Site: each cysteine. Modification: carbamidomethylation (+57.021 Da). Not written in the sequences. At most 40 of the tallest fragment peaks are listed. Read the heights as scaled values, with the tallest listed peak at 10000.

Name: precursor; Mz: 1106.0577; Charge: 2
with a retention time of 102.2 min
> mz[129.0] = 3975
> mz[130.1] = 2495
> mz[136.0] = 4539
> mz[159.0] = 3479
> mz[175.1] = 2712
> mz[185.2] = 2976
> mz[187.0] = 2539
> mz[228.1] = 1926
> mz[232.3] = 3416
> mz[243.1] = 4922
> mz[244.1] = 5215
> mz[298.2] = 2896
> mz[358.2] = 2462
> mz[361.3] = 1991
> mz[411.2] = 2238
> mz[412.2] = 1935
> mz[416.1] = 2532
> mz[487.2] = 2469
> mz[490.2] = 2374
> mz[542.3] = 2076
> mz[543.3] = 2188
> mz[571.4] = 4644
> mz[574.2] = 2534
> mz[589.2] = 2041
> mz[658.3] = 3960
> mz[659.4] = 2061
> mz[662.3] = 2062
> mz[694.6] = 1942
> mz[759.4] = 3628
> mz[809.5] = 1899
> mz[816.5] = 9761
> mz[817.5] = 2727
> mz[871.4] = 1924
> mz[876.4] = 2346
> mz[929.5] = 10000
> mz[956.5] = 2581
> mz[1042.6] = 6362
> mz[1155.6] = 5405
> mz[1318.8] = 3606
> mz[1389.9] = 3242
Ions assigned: 136.0 = imm(Y), 175.1 = y1, 232.3 = y2, 244.1 = b2, 361.3 = y3, 490.2 = b4-H2O, 571.4 = y5, 658.3 = y6, 659.4 = y6 isotope, 759.4 = y7, 816.5 = y8, 817.5 = y8 isotope, 876.4 = b8-NH3, 929.5 = y9, 1042.6 = y10, 1155.6 = y11, 1318.8 = y12, 1389.9 = y13
Proposed peptides:
1. WGYTGEQAYLILGTSPIEGR - 99%
PTMs: none
Molecular formula: C101H151N25O31
Monoisotopic mass: 2210.1008 Da
Explained intensity: 58%
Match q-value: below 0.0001

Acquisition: The material is from Mycolicibacterium smegmatis. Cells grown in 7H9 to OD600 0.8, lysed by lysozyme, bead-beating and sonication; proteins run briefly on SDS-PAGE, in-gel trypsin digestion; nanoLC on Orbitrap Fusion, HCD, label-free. The sample: material: whole cells; medium: Middlebrook 7H9; time: mid-exponential phase (OD600 0.8); genotype: wild type. Proteolytic enzyme: trypsin. These spectra were measured on Orbitrap Fusion. The fragment scans are low resolution (about ±0.5 m/z).